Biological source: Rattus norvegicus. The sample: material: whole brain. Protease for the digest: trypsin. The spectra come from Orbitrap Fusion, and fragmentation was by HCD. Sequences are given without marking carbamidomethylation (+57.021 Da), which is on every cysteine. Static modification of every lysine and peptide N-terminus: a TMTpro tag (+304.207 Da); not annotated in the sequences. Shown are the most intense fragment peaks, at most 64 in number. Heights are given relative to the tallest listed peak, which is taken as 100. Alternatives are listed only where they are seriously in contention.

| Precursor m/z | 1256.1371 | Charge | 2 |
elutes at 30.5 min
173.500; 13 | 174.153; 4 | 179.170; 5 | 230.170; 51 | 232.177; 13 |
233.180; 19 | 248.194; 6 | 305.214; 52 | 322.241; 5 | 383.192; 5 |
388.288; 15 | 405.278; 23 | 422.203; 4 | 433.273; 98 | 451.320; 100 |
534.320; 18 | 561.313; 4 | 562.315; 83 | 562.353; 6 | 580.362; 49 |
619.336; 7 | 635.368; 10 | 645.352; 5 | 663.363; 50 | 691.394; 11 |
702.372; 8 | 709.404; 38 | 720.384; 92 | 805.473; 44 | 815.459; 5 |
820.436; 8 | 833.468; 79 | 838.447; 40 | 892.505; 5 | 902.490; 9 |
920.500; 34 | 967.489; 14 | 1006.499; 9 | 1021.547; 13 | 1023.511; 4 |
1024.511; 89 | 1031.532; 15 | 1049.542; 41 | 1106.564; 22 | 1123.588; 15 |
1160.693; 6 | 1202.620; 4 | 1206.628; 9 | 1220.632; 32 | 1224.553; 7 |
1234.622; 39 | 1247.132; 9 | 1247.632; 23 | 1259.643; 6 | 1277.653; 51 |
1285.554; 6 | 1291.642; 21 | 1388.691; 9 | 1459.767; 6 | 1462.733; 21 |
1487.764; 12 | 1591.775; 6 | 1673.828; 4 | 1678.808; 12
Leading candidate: QETGISEGQGPVGEEEEK, probability 99%
Chemical formula: C93[13C]14H173N23[15N]4O41
Theoretical neutral mass: 2510.2633 Da
Bond coverage: 17 of 17
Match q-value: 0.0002
Precursor neutral mass: 2510.260 Da
Peak assignments: cleaved tag 305.214 | internal-PVGE 383.192 | a1 405.278 | b1 433.273 | y1 451.320 | a2 534.320 | b2 562.315 | y2-H2O 562.353 | y2 580.362 | a3 635.368 | b3-H2O 645.352 | b3 663.363 | y3-H2O 691.394 | b4-H2O 702.372 | y3 709.404 | b4 720.384 | a5 805.473 | b5-H2O 815.459 | y4-H2O 820.436 | b5 833.468 | y4 838.447 | a6 892.505 | b6-H2O 902.490 | b6 920.500 | y5 967.489 | y6-H2O 1006.499 | a7 1021.547 | y6 1024.511 | b7-H2O 1031.532 | b7 1049.542 | b8 1106.564 | y7 1123.588 | y8-H2O 1202.620 | a9 1206.628 | y8 1220.632 | b9 1234.622 | parent-H2O(2+) 1247.132 | parent-NH3(2+) 1247.632 | y9-H2O 1259.643 | y9 1277.653 | b10 1291.642 | b11 1388.691 | a12 1459.767 | y11 1462.733 | b12 1487.764 | y12 1591.775 | b14 1673.828 | y13 1678.808